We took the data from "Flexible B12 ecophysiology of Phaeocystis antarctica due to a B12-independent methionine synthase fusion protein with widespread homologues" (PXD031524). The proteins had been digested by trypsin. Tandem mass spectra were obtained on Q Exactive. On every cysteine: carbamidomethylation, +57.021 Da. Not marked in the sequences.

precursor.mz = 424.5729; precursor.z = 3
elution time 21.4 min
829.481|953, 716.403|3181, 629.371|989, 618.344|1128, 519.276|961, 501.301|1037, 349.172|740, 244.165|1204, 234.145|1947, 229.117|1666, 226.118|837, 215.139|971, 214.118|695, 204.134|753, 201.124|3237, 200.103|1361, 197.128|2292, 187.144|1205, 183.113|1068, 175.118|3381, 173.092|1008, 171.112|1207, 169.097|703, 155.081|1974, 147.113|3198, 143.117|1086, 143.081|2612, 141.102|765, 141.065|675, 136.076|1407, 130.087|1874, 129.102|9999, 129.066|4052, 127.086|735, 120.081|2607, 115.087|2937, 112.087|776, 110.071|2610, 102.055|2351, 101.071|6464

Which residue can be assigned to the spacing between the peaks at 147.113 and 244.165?
The gap equals 97.052 and corresponds to proline (P), which has a residue mass of 97.053.

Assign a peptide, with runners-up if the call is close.
GAAAATLSQTRPK, 99%

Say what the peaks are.
y1+: 147.11
y2+: 244.17
y5+: 629.37
y6+: 716.40
y7+: 829.48
b2+: 129.07
b3+: 200.10
y1-H2O+: 129.10
y1-NH3+: 130.09
a2+: 101.07
AAA internal: 214.12
Imm-R-NH3: 112.09

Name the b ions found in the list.
b2 and b3.

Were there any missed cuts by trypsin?
Zero missed sites.